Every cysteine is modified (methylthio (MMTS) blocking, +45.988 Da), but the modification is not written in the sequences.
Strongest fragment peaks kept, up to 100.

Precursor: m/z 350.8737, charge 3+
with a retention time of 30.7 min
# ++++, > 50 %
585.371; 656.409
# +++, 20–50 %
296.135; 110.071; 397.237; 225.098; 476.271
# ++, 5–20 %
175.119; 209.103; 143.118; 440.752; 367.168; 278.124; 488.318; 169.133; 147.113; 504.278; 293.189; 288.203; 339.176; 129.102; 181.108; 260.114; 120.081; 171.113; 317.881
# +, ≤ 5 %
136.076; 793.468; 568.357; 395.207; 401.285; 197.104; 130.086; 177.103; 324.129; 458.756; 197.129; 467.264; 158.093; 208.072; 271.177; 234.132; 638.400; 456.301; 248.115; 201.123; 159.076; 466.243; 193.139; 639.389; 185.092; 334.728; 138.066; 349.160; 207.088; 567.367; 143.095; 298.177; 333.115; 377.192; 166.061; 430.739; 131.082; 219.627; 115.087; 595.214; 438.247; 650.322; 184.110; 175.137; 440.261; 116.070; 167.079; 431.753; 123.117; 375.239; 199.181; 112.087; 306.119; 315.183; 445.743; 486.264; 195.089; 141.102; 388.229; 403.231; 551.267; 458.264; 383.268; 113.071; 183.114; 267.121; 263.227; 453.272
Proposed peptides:
1. VASHAPSLLR (99%)
Mods: none | Chemical formula: C46H79N15O13 | Mass error: +1.0 ppm | Matched intensity: 74% | Protein match: BH3-interacting domain death agonist (Bid, Q9JLT6)
Assignments:
110.071: immonium H
112.087: immonium R-17
131.082: AS-28 internal
143.118: a(2)
158.093: y(1)-17
159.076: AS internal
171.113: b(2)
175.119: y(1)
181.108: HA-28 internal
183.114: SL-18 internal
185.092: PS internal
197.104: SH-28 internal
201.123: SL internal
207.088: SH-18 internal
209.103: HA internal
225.098: SH internal
271.177: y(2)-17
278.124: ASH-18 internal
288.203: y(2)
293.189: y(5)^2
296.135: ASH internal
298.177: PSL internal
377.192: b(4)-18
388.229: y(7)-18^2
395.207: b(4)
397.237: y(7)^2
401.285: y(3)
438.247: a(5)
440.752: y(8)^2
466.243: b(5)
467.264: y(9)-18^2
476.271: y(9)^2
488.318: y(4)
567.367: y(5)-18
585.371: y(5)
638.400: y(6)-18
639.389: y(6)-17
650.322: b(7)
656.409: y(6)
793.468: y(7)

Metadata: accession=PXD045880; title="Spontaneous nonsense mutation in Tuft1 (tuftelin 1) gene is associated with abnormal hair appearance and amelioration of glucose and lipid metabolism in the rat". Source organism: Rattus norvegicus. Experimental condition: strain: BXH6 recombinant inbred; material: liver; genotype: wild type. Proteins were cut into peptides with trypsin. Instrument = Orbitrap Exploris 480; fragmentation = HCD.